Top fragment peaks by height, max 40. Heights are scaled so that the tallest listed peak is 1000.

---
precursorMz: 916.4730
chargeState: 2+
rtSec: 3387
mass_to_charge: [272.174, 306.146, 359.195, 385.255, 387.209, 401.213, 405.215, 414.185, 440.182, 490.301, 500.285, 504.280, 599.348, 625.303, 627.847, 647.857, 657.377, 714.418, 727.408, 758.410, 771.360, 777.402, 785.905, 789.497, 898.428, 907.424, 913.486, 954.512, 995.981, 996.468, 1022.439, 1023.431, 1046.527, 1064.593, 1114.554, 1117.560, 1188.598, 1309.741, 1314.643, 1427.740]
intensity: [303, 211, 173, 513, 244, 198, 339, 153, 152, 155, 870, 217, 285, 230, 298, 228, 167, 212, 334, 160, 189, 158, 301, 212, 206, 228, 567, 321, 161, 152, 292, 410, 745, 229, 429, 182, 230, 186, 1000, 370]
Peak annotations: y2+ +PR (272.174), y3+ +I (385.255), y4+ +D (500.285), y5+ +V (599.348), y7+ +AG (727.408), y12+ (1314.643), y13+ +L (1427.740), b3+ +GFT (306.146), b4+ +V (405.215), b4-H2O+ (387.209)
Possible identities: {"GFTVLQAC(+57.02)EVAGVDIPR": "99%"}
Mods: carbamidomethylation on C8; Chemical formula: C80H130N22O25S; Backbone bonds with an ion: 8 of 16; Observed mass: 1830.931 Da

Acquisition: Taxonomy: Arabidopsis thaliana. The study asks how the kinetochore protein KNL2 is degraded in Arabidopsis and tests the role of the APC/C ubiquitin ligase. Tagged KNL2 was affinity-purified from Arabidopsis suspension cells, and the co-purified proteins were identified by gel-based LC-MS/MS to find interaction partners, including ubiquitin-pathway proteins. The sample was digested using trypsin. Measured on maXis.